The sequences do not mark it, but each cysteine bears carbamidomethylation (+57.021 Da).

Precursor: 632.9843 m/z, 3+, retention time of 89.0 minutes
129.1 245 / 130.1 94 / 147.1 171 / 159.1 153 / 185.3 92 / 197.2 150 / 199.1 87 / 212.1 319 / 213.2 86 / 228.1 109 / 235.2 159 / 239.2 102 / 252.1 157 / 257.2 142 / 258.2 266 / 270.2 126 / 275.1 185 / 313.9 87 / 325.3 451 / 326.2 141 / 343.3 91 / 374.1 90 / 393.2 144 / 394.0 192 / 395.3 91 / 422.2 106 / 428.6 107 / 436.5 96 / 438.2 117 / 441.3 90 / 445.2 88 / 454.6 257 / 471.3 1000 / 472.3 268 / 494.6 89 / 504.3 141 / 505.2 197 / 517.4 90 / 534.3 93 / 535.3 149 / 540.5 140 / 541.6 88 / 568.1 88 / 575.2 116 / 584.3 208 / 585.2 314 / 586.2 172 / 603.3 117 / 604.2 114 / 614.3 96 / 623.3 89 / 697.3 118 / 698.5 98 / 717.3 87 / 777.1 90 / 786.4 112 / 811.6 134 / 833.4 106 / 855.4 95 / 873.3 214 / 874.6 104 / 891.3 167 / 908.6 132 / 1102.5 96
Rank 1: SAEPHVNSS(+79.97)PNLIPVQK
Confidence: possible, 55%
Other contenders: SAEPHVNS(+79.97)SPNLIPVQK (unlikely, 35%); S(+79.97)AEPHVNSSPNLIPVQK (unlikely, 10%)
Protein: RNA-binding protein VTS1 (VTS1, Q08831)
Protein positions: 311-327
Peak labels for the leading candidate: 147.1 [y_1], 275.1 [y_2], 374.1 [y_3], 471.3 [y_4], 584.3 [y_5], 697.3 [y_6], 811.6 [y_7], 908.6 [y_8], 159.1 [b_2], 129.1 [y_1-H2O], 257.2 [y_2-H2O], 258.2 [y_2-NH3], 603.3 [b_6-H2O], 717.3 [b_7-H2O], 891.3 [b_9-H3PO4], 1102.5 [b_11-H3PO4], 472.3 [y_4 M+1]

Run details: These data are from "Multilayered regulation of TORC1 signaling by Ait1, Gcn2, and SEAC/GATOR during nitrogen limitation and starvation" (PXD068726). The sample comes from Saccharomyces cerevisiae. Protein cleavage by trypsin. Recorded on Orbitrap Fusion Lumos. Fragments were measured at unit resolution, so match them within 0.5 m/z.